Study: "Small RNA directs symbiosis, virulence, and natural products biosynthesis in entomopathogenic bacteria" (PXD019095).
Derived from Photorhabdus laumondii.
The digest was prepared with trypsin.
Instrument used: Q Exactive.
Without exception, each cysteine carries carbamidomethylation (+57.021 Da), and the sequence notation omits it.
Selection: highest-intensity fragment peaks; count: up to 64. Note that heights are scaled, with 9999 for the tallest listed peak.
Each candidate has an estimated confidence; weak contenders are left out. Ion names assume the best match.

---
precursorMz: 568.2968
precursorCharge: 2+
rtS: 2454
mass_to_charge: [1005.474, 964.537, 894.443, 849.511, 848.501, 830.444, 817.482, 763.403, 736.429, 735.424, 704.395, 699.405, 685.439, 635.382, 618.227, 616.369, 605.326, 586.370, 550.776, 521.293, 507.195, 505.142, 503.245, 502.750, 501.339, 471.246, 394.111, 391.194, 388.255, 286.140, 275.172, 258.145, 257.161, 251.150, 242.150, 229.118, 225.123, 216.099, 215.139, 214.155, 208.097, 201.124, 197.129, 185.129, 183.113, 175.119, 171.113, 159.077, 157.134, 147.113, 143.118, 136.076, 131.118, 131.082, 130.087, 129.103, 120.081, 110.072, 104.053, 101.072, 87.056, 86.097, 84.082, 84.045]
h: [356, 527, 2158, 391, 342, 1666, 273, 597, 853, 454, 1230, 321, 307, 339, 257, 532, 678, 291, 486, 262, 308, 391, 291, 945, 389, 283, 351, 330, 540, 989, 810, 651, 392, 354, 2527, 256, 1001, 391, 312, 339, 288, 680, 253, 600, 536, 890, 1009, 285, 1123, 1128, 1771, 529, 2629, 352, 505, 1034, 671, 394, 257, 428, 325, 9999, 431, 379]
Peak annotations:
y1 +K: 147.113
y2 +Q: 275.172
y3 +L: 388.255
y4 +L: 501.339
y5 +D: 616.369
y6 +M(ox): 763.403
y7 +M: 894.443
b2 +LQ: 242.150
y1-H2O: 129.103
y1-NH3: 130.087
y2-H2O: 257.161
y2-NH3: 258.145
y6-CH4SO: 699.405
y7-CH4SO: 830.444
y8-NH3: 1005.474
y8-H2O++: 502.750
y8-NH3++: 503.245
b2-NH3: 225.123
b5-NH3: 618.227
a2: 214.155
int(DL-CO): 201.124
int(DL): 229.118
int(MM(ox)D): 394.111
int(MM(ox)DL): 507.195
Imm-Q-NH3: 84.045
Imm-K-NH3: 84.082
Imm-L/I: 86.097
Imm-Q: 101.072
Imm-M: 104.053
Best match: LQMM(ox)DLLQK
ID confidence: very high, 98%
Molecular formula: C48H86N12O15S2 | Explained intensity: 58% | Source protein: PTS system mannose-specific EIIAB component (manX, A0A6L9JS20) | Protein's organism: Photorhabdus laumondii | Precursor neutral mass: 1134.579 Da | Order not shown by the fragments: L1-Q2
Further peaks fit a co-eluting peptide: GLDITITTTAK/2 at m/z 567.33, with b2 171.113, b3 286.140, y5 521.293, y7 735.424, y8 848.501